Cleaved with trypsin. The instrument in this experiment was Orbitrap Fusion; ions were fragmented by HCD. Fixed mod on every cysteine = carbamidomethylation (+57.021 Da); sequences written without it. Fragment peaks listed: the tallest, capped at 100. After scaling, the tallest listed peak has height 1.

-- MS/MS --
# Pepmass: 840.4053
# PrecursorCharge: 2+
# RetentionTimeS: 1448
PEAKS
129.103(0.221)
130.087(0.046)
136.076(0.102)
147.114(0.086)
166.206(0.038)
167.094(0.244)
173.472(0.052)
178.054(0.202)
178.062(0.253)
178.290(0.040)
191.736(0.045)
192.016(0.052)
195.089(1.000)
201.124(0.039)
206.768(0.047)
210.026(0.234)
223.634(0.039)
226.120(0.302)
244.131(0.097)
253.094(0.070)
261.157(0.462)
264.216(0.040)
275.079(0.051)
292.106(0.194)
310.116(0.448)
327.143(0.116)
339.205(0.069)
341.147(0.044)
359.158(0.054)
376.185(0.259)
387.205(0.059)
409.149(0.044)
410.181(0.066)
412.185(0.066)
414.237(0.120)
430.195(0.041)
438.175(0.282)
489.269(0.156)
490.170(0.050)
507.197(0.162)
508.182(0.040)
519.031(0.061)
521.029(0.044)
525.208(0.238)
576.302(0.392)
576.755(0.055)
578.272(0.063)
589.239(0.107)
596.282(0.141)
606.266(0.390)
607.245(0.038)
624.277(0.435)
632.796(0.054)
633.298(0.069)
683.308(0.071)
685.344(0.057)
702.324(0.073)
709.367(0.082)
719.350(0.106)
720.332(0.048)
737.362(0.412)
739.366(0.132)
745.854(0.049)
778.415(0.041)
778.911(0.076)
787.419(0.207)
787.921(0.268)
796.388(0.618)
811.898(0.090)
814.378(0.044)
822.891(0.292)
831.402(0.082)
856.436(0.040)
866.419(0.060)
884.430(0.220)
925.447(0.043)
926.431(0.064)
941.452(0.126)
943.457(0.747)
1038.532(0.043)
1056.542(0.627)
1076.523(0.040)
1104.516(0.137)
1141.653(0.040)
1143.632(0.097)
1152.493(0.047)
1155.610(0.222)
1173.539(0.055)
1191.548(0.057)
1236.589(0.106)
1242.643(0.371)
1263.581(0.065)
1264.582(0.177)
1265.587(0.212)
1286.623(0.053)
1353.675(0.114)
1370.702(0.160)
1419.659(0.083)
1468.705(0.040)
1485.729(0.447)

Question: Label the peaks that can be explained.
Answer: 129.103 -> y(1)-H2O, 130.087 -> y(1)-NH3, 136.076 -> imm(Y), 147.114 -> y(1), 167.094 -> a(2), 195.089 -> b(2), 201.124 -> int. SL, 244.131 -> y(2)-NH3, 253.094 -> int. HD, 261.157 -> y(2), 292.106 -> b(3)-H2O, 310.116 -> b(3), 359.158 -> y(3)-NH3, 376.185 -> y(3), 410.181 -> a(4), 430.195 -> int. DQSV, 438.175 -> b(4), 489.269 -> y(4), 507.197 -> b(5)-H2O, 508.182 -> b(5)-NH3, 525.208 -> b(5), 576.302 -> y(5), 596.282 -> b(11) 2+, 606.266 -> b(6)-H2O, 607.245 -> b(6)-NH3, 624.277 -> b(6), 709.367 -> a(7), 719.350 -> b(7)-H2O, 720.332 -> b(7)-NH3, 737.362 -> b(7), 739.366 -> y(6), 796.388 -> y(7), 811.898 -> y(14) 2+, 831.402 -> p-H2O 2+, 856.436 -> a(8), 866.419 -> b(8)-H2O, 884.430 -> b(8), 925.447 -> y(8)-H2O, 926.431 -> y(8)-NH3, 941.452 -> b(9), 943.457 -> y(8), 1038.532 -> y(9)-H2O, 1056.542 -> y(9), 1076.523 -> a(10), 1104.516 -> b(10), 1155.610 -> y(10), 1173.539 -> b(11)-H2O, 1191.548 -> b(11), 1242.643 -> y(11), 1286.623 -> b(12)-H2O, 1353.675 -> y(12)-NH3, 1370.702 -> y(12), 1419.659 -> b(13), 1468.705 -> y(13)-NH3, 1485.729 -> y(13)

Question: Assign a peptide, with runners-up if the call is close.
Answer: GHDQSVIFGYSLDNK (0.99)

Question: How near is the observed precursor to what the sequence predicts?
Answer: Since the calculated m/z is 840.4048, the error works out to +0.6 ppm.